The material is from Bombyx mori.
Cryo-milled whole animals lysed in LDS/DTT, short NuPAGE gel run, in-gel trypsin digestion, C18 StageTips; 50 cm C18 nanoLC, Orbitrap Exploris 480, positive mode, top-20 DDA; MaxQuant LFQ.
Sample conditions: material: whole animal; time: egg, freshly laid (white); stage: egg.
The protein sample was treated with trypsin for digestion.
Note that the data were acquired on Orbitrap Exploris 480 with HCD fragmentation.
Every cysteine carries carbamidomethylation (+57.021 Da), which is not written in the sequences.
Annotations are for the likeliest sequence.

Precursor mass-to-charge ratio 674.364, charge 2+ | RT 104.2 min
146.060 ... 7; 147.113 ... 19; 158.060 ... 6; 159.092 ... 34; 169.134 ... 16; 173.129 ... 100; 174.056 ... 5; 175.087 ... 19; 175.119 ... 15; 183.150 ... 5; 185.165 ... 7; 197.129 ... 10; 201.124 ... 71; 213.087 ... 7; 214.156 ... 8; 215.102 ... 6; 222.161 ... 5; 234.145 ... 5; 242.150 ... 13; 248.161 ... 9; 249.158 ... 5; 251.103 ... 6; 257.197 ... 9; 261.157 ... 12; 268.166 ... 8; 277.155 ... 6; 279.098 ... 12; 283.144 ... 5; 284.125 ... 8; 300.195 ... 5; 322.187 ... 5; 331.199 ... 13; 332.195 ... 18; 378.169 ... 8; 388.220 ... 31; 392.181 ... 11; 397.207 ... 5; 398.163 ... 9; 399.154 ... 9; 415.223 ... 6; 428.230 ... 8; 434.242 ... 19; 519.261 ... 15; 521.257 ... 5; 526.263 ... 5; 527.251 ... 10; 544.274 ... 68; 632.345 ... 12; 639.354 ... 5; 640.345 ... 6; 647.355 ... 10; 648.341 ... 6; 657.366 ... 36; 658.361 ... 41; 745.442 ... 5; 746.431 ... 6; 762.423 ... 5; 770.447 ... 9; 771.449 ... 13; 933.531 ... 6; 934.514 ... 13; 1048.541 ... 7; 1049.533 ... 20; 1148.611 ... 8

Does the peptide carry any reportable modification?
No modifications to list.

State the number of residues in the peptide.
A total of 12 residues.

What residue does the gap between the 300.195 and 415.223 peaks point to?
Between the peaks lies a gap of 115.028, matching aspartate (D), for which the residue mass is 115.027.

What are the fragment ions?
y1 +K 147.113
y2 +N 261.157
y3 +A 332.195
y5 +PD 544.274
y6 +L 657.366
y7 +L 770.447
y9 +DY 1048.541
b2 +SL 201.124
b3 +V 300.195
b4 +D 415.223
y5-H2O 526.263
y5-NH3 527.251
y6-H2O 639.354
y6-NH3 640.345
b4-H2O 397.207
a2 173.129
internal PD 213.087
internal VD 215.102
internal DY-CO 251.103
internal YL 277.155
internal DY 279.098
internal PDA 284.125
internal VDY 378.169
internal DYL 392.181

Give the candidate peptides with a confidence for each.
1) SLVDYLLPDANK: 99%

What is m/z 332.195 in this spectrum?
mz=332.195; ion=y3; description=the last 3 residues (ANK), charge 1+

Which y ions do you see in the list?
y1, y2, y3, y5, y6, y7 and y9.